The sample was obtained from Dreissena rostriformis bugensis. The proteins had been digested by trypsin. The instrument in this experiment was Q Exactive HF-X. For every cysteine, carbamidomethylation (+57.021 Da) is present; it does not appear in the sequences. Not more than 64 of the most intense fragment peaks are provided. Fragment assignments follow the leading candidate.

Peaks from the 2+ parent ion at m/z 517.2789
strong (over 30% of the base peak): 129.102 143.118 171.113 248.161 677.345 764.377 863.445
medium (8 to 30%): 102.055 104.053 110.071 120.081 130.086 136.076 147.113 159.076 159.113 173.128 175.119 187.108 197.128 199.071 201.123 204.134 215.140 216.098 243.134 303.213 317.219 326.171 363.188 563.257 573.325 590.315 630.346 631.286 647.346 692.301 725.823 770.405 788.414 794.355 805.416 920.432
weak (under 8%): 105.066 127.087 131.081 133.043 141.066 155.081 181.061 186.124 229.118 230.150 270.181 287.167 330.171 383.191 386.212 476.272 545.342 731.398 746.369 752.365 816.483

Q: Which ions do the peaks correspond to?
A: 129.102 = y1-H2O+; 143.118 = a2+; 171.113 = b2+; 764.377 = y8+; 863.445 = y9+; 677.345 = y7+; 147.113 = y1+; 317.219 = y3+; 187.108 = y2-NH3+; 204.134 = y2+; 102.055 = imm. E; 590.315 = y6+; 130.086 = y1-NH3+; 270.181 = b3+; 746.369 = y8-H2O+; 186.124 = y2-H2O+; 330.171 = y7-H2O++

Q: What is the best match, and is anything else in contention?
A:
* AVVSSGSELGK (confidence 99%)